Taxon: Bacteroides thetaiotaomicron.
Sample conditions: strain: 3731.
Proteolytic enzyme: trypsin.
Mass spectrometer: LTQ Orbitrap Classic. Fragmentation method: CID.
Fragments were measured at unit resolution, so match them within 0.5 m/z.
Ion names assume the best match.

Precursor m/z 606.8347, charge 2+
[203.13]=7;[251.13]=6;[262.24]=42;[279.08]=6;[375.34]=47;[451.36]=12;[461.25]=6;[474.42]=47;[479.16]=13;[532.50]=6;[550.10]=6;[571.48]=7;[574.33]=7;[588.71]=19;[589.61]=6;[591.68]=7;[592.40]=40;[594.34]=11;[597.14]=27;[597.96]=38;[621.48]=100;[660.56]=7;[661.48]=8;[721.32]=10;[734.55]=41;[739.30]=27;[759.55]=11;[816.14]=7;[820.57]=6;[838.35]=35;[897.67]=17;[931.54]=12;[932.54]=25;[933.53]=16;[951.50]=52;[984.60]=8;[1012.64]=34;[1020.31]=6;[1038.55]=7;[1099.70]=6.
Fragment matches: 262.24 y2 +SR; 375.34 y3 +L; 474.42 y4 +V; 621.48 y5 +F; 734.55 y6 +L; 897.67 y7 +Y; 1012.64 y8 +D; 1099.70 y9 +S; 479.16 b4; 592.40 b5 +L; 951.50 b8 +FVL; 1038.55 b9 +S; 461.25 b4-18; 574.33 b5-18; 721.32 b6-18; 820.57 b7-18; 451.36 a4; 597.96 prec-18(2+)
Sequences that fit:
1. LSDYLFVLSR, 0.99
Elemental formula: C57H89N13O16
Monoisotopic mass: 1211.6550 Da
Error: -0.1 ppm
Bond coverage: 9 of 9
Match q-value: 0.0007
Order taken from the database: none